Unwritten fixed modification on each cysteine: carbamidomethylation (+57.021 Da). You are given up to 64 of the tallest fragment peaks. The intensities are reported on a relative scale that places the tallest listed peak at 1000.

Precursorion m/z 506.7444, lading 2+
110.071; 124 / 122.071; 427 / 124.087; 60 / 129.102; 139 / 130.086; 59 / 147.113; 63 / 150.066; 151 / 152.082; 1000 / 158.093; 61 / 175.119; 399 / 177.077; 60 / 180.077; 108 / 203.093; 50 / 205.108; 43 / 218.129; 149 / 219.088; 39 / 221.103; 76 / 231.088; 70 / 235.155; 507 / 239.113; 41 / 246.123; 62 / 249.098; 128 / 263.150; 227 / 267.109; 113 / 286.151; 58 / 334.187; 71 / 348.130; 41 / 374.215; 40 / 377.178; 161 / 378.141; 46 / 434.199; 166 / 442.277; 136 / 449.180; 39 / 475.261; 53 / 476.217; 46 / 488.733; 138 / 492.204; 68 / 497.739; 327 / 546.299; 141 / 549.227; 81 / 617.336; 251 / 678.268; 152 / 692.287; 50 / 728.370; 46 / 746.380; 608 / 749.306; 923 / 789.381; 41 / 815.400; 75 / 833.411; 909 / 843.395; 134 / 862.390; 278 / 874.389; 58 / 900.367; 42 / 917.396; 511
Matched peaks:
immonium H 110.07
a1 152.08
y1-NH3 158.09
y1 175.12
b1 180.08
a2 239.11
b2-H2O 249.10
b2 267.11
y2-NH3 286.15
y3 374.22
b3-H2O 378.14
b4-H2O 449.18
y4 475.26
p-H2O++ 497.74
y5 546.30
y6 617.34
y7-H2O 728.37
y7 746.38
y8-H2O 815.40
y8 833.41
Ranked matches:
  (ac)-HSEAATAQR (high, 99%)
Calculated monoisotopic mass: 1011.4734 Da
Mass error: +0.9 ppm
Matched intensity: 46%
Cleavages seen: 7 of 8
Protein match: Heterogeneous nuclear ribonucleoprotein D0 (HNRNPD, Q14103)
Protein positions: 86-94
Protein's organism: Homo sapiens
Precursor neutral mass: 1011.474 Da

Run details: The sample was taken from Homo sapiens. The protein sample was treated with trypsin for digestion. Note that fragmentation was by HCD.